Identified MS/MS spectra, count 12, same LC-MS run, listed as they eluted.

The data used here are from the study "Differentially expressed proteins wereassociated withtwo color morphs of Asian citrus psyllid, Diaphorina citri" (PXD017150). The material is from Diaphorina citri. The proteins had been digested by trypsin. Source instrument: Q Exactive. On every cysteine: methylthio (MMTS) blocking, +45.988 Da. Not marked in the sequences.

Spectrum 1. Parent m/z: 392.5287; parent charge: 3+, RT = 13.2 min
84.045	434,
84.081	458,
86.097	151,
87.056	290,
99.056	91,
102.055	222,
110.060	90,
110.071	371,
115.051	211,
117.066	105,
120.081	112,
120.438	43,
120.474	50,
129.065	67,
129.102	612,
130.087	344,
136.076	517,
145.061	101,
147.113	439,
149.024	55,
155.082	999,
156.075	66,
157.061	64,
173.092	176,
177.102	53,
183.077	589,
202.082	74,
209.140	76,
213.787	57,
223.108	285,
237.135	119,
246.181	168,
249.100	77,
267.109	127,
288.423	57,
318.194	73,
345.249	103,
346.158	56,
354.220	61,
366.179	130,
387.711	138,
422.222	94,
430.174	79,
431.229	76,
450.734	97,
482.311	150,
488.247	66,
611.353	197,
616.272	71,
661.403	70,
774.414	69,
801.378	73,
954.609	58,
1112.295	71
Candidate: EAGGSYEHVVK 0.99
Modifications: none
Molecular formula: C51H78N14O18
Share of listed intensity explained: 71%
Residues the ladder does not order: E1-A2
Interpreted peaks: 84.045 imm. E-H2O; 84.081 imm. K-NH3; 87.056 int. GG-CO; 102.055 a(1); 110.071 imm. H; 115.051 int. GG; 117.066 int. GS-CO; 129.065 int. AG; 129.102 y(1)-H2O; 130.087 y(1)-NH3; 136.076 imm. Y; 145.061 int. GS; 147.113 y(1); 173.092 a(2); 183.077 b(2)-H2O; 202.082 int. GGS; 209.140 int. HV-CO; 237.135 int. HV; 246.181 y(2); 249.100 int. EH-H2O; 267.109 int. EH; 345.249 y(3); 366.179 int. EHV; 387.711 y(6)^2; 422.222 y(7)-H2O^2; 430.174 int. YEH; 431.229 y(7)^2; 450.734 y(8)-H2O^2; 482.311 y(4); 488.247 y(9)^2; 611.353 y(5); 774.414 y(6)

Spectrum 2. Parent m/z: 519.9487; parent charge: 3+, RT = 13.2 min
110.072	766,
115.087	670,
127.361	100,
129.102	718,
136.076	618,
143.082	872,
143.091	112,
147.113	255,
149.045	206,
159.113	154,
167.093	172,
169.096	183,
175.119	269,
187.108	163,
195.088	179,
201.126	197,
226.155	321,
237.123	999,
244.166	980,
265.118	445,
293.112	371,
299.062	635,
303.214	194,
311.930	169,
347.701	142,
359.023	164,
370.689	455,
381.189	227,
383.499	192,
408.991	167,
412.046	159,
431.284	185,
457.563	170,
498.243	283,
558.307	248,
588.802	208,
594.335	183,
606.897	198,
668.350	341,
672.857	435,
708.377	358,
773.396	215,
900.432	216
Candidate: AAAGTAGSGDKVVSAAPK 0.90
Modifications: none
Molecular formula: C65H112N20O24
Share of listed intensity explained: 34%
Residues the ladder does not order: G4-A6, G7-A16
Interpreted peaks: 115.087 a(2); 129.102 y(1)-H2O; 143.082 b(2); 147.113 y(1); 226.155 y(2)-H2O; 244.166 y(2); 558.307 y(12)^2; 672.857 y(15)^2; 708.377 y(16)^2

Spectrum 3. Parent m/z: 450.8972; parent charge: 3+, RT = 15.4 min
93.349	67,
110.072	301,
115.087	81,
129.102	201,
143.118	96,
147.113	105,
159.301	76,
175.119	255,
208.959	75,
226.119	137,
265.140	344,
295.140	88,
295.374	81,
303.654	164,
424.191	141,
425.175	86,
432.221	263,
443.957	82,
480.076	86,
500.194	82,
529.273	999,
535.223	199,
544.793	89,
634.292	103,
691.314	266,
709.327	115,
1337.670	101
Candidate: EASHQVGIPQER 0.90
Modifications: none
Molecular formula: C56H91N19O20
Share of listed intensity explained: 69%
Residues the ladder does not order: E1-H4, Q5-G7, Q10-E11
Interpreted peaks: 110.072 imm. H; 175.119 y(1); 226.119 int. PQ; 265.140 y(4)^2; 424.191 int. ASHQ; 425.175 b(4); 432.221 y(3); 529.273 y(4); 535.223 b(5)-H2O; 634.292 b(6)-H2O; 691.314 b(7)-H2O; 709.327 b(7)

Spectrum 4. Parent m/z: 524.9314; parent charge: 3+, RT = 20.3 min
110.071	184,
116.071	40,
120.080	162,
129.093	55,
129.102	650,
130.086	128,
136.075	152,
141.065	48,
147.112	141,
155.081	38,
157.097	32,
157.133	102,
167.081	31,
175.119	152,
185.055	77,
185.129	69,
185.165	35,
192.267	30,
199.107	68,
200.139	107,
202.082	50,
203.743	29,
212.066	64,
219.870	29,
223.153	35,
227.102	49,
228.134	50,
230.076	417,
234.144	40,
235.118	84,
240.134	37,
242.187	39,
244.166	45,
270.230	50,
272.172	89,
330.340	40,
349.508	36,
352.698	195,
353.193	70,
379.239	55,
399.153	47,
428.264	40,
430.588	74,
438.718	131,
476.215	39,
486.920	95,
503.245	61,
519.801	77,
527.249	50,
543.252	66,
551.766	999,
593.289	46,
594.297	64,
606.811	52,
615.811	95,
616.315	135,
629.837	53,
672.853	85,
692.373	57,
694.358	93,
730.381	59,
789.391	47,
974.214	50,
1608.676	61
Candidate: DNLKPEGDFERPR 0.99
Modifications: none
Molecular formula: C67H105N21O23
Share of listed intensity explained: 43%
Residues the ladder does not order: D1-N2, G7-D8, F9-R11
Interpreted peaks: 120.080 imm. F; 175.119 y(1); 202.082 a(2); 212.066 b(2)-H2O; 230.076 b(2); 272.172 y(2); 352.698 y(5)^2; 399.153 int. PEGD; 438.718 y(7)^2; 503.245 y(8)^2; 543.252 y(9)-NH3^2; 551.766 y(9)^2; 606.811 y(10)-H2O^2; 615.811 y(10)^2; 616.315 y(10)^2 isotope

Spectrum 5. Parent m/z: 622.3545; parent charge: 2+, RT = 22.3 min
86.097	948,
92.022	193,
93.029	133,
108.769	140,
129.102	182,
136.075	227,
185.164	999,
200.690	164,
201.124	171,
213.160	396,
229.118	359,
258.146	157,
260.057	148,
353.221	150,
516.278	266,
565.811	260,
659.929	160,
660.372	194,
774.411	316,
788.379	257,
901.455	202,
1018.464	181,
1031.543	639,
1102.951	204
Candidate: LVSAVNDIEKR 0.90
Modifications: none
Molecular formula: C53H94N16O18
Share of listed intensity explained: 69%
Residues the ladder does not order: S3-V5, D7-R11
Interpreted peaks: 86.097 imm. L/I; 185.164 a(2); 201.124 int. DI-CO; 213.160 b(2); 229.118 int. DI; 258.146 int. EK; 353.221 b(4)-H2O; 516.278 y(9)^2; 565.811 y(10)^2; 660.372 y(5); 774.411 y(6); 1031.543 y(9)

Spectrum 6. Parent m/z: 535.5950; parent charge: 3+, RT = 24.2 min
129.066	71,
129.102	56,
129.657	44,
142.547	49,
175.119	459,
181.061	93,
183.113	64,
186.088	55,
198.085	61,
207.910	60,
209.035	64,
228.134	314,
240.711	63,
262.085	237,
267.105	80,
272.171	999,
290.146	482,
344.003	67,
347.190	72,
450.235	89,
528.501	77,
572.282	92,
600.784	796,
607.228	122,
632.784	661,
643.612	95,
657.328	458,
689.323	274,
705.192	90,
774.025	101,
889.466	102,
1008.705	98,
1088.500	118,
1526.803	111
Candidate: AGVLGQM[+15.9949]EELRDDR 0.90
Modifications: oxidation on M7
Molecular formula: C64H109N21O25S
Share of listed intensity explained: 54%
Residues the ladder does not order: A1-G2, G5-D12
Interpreted peaks: 129.066 b(2); 175.119 y(1); 186.088 int. GQ; 228.134 b(3); 290.146 y(2); 600.784 y(10)-CH4SO^2; 632.784 y(10)^2; 657.328 y(5)-NH3; 689.323 y(11)^2

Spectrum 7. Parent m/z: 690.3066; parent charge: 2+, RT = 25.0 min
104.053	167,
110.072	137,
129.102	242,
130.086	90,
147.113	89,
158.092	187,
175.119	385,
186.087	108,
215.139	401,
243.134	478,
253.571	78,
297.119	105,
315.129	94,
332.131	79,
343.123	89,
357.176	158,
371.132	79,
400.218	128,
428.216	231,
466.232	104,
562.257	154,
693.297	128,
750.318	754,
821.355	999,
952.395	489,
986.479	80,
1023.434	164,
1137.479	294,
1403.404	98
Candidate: LENAMAGMGTNDR 0.99
Modifications: none
Molecular formula: C53H90N18O21S2
Share of listed intensity explained: 82%
Residues the ladder does not order: L1-E2, G9-D12
Interpreted peaks: 104.053 imm. M; 158.092 y(1)-NH3; 175.119 y(1); 186.087 int. NA; 215.139 a(2); 243.134 b(2); 297.119 int. ENA-H2O; 315.129 int. ENA; 357.176 b(3); 400.218 a(4); 428.216 b(4); 562.257 y(5); 693.297 y(6); 750.318 y(7); 821.355 y(8); 952.395 y(9); 1023.434 y(10); 1137.479 y(11)

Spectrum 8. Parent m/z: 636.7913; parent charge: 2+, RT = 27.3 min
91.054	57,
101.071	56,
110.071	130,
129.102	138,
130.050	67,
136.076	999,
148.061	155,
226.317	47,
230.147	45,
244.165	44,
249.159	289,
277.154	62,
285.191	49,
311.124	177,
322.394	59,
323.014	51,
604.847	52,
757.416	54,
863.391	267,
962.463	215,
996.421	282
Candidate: YIADREDVYE 0.90
Modifications: none
Molecular formula: C56H81N13O21
Share of listed intensity explained: 76%
Residues the ladder does not order: Y1-I2, A3-D7
Interpreted peaks: 130.050 y(1)-H2O; 136.076 imm. Y; 148.061 y(1); 249.159 a(2); 277.154 b(2); 311.124 y(2); 863.391 b(7); 962.463 b(8); 996.421 y(8)

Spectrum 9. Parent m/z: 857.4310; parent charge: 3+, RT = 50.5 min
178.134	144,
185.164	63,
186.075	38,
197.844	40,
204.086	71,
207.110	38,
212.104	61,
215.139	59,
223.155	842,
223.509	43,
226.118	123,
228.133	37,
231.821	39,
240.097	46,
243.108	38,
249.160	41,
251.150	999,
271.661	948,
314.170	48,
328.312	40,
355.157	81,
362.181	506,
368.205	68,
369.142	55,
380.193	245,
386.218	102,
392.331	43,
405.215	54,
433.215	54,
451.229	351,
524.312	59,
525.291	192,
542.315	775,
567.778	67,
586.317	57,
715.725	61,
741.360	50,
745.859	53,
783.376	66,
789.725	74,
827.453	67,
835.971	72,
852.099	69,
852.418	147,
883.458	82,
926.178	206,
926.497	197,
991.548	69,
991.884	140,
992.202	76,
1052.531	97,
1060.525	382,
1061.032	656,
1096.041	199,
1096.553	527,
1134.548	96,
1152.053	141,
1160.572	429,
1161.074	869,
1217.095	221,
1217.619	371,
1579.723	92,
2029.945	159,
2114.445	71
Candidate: HLEAPQETINQFQYITDPNRR 0.90
Modifications: none
Molecular formula: C112H172N34O36
Share of listed intensity explained: 69%
Residues the ladder does not order: P5-E7, T8-D17, P18-R21
Interpreted peaks: 212.104 int. PN; 215.139 int. TI; 223.155 a(2); 226.118 b(4)^2; 228.133 int. IN; 243.108 int. NQ; 251.150 b(2); 271.661 y(4)^2; 314.170 int. LEA; 362.181 b(3)-H2O; 368.205 int. PNR; 380.193 b(3); 405.215 int. QYI; 433.215 b(4)-H2O; 451.229 b(4); 525.291 y(4)-NH3; 542.315 y(4); 741.360 y(6)-NH3; 883.458 y(14)^2; 1060.525 y(17)^2; 1061.032 y(17)^2 isotope; 1096.041 y(18)^2; 1152.053 y(19)-NH3^2; 1160.572 y(19)^2; 1161.074 y(19)^2 isotope; 1217.095 y(20)^2

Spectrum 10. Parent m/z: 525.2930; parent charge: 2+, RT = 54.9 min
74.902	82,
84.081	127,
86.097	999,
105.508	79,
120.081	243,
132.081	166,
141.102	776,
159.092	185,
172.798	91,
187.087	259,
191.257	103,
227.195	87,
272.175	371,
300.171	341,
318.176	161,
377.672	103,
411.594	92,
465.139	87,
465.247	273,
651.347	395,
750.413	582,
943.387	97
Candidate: LWVSVFGGGK 0.90
Modifications: none
Molecular formula: C51H76N12O12
Share of listed intensity explained: 65%
Residues the ladder does not order: L1-W2, S4-V5, G7-K10
Interpreted peaks: 84.081 imm. K-NH3; 86.097 imm. L/I; 120.081 imm. F; 159.092 imm. W; 272.175 a(2); 300.171 b(2); 318.176 y(4); 465.247 y(5); 651.347 y(7); 750.413 y(8)

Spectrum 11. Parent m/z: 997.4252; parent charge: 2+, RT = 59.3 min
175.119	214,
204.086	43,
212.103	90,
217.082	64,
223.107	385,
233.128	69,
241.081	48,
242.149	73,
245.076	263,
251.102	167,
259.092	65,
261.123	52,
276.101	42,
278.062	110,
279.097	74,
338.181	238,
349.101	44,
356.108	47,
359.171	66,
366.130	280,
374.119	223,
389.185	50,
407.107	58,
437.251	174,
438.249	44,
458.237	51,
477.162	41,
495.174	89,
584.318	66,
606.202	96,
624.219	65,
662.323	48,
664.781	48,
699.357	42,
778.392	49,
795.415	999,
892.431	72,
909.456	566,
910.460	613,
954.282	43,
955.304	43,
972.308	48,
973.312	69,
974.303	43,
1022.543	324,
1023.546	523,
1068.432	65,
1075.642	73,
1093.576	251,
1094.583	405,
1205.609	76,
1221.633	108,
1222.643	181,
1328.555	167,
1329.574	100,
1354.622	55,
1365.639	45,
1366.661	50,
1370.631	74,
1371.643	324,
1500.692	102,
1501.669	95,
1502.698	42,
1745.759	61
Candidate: SYDEECQALNPNFVYR 0.99
Modifications: only the fixed ones
Molecular formula: C86H124N22O29S2
Share of listed intensity explained: 67%
Residues the ladder does not order: S1-Y2, P11-N12
Interpreted peaks: 175.119 y(1); 212.103 int. NP; 217.082 int. DE-CO; 223.107 a(2); 241.081 int. EE-H2O; 245.076 int. DE; 251.102 b(2); 259.092 int. EE; 278.062 int. CQ; 279.097 int. YD; 338.181 y(2); 349.101 int. CQA; 356.108 int. DEE-H2O; 359.171 int. PNF; 366.130 b(3); 374.119 int. DEE; 407.107 int. ECQ; 437.251 y(3); 458.237 int. PNFV; 477.162 b(4)-H2O; 495.174 b(4); 584.318 y(4); 606.202 b(5)-H2O; 624.219 b(5); 778.392 y(6)-NH3; 795.415 y(6); 892.431 y(7)-NH3; 909.456 y(7); 910.460 y(7) isotope; 972.308 b(8); 1022.543 y(8); 1093.576 y(9); 1221.633 y(10); 1370.631 y(11)

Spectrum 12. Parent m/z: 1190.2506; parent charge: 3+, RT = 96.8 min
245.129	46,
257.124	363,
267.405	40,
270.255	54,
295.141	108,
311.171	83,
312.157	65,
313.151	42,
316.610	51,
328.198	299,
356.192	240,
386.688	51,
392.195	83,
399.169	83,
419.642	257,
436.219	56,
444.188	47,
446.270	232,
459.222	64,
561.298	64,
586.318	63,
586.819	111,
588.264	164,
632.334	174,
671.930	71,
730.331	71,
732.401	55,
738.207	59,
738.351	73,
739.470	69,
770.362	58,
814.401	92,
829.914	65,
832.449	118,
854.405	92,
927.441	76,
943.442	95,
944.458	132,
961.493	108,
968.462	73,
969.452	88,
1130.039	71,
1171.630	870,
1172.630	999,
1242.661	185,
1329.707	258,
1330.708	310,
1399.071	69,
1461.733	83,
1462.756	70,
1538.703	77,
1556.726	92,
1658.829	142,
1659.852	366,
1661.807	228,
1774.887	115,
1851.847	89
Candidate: AANVPVDFEPFFFSEVNPTMSAPLETVADSIAR 0.90
Modifications: none
Molecular formula: C162H242N38O51S
Share of listed intensity explained: 67%
Residues the ladder does not order: A1-N3, P5-F8, P10-N17, P18-M20, P23-L24, T26-V27, S30-R33
Interpreted peaks: 257.124 b(3); 295.141 int. NPT-H2O; 311.171 int. NVP; 312.157 int. PVD; 313.151 int. NPT; 328.198 a(4); 356.192 b(4); 392.195 int. PFF; 436.219 b(5)-NH3; 444.188 int. NPTM; 446.270 y(4); 459.222 int. PVDF; 561.298 y(5); 586.318 y(11)^2; 588.264 int. PVDFE; 632.334 y(6); 814.401 b(8); 829.914 y(16)^2; 832.449 y(8); 943.442 b(9); 944.458 y(9)-NH3; 961.493 y(9); 1171.630 y(11); 1172.630 y(11) isotope; 1242.661 y(12); 1329.707 y(13); 1330.708 y(13) isotope; 1658.829 y(16)